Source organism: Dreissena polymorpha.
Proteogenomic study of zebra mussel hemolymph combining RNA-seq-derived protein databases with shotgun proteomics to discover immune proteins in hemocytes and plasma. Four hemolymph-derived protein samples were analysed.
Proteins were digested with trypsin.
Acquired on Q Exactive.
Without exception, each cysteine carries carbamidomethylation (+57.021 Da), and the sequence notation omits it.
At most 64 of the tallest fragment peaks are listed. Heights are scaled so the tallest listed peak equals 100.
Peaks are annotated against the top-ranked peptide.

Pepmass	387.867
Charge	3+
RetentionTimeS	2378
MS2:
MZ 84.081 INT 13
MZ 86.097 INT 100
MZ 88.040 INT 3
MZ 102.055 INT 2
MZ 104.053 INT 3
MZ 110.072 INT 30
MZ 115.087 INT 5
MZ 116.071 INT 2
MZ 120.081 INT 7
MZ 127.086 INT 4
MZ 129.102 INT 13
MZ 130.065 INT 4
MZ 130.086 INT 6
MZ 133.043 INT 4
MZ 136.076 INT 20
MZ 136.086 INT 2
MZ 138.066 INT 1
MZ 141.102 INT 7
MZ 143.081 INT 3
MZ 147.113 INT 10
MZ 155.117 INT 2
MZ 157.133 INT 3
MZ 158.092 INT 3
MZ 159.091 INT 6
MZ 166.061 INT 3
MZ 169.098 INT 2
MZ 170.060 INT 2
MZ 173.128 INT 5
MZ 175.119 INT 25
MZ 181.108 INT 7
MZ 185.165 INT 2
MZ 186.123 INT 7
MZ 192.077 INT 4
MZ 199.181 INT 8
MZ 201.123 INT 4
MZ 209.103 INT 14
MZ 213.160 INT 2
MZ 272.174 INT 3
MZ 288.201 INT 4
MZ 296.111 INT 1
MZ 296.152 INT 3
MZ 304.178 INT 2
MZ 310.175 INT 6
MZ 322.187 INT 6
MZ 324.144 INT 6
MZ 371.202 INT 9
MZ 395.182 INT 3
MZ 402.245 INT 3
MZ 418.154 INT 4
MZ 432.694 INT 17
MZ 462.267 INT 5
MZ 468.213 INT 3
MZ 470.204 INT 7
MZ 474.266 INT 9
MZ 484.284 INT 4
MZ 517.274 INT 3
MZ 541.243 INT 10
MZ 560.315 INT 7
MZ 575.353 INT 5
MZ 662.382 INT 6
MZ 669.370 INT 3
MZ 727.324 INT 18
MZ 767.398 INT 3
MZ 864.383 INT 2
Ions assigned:
- 147.113: y1+
- 310.175: y2+
- 470.204: y3+
- 541.243: y4+
- 727.324: y5+
- 864.383: y6+
- 432.694: y6++
- 468.213: y7++
- 129.102: y1-H2O+
- 130.086: y1-NH3+
- 199.181: a2+
- 181.108: internal AH-CO
- 209.103: internal AH
- 296.152: internal HW-CO
- 322.187: internal LAH
- 324.144: internal HW
- 395.182: internal AHW
- 418.154: internal WAC
- 84.081: immonium K-NH3
- 86.097: immonium L/I
- 110.072: immonium H
- 133.043: immonium C(cam)
- 136.076: immonium Y
- 159.091: immonium W
Hits:
#1 ILAHWACYK: 0.99
Molecular formula: C55H80N14O12S
Matched intensity: 64%
Backbone bonds with an ion: 7 of 8
Protein: Vacuolar protein sorting-associated protein 16 homolog (DPMN_074824, A0A9D3YFQ0)
Measured neutral mass: 1160.579 Da
Order not shown by the fragments: none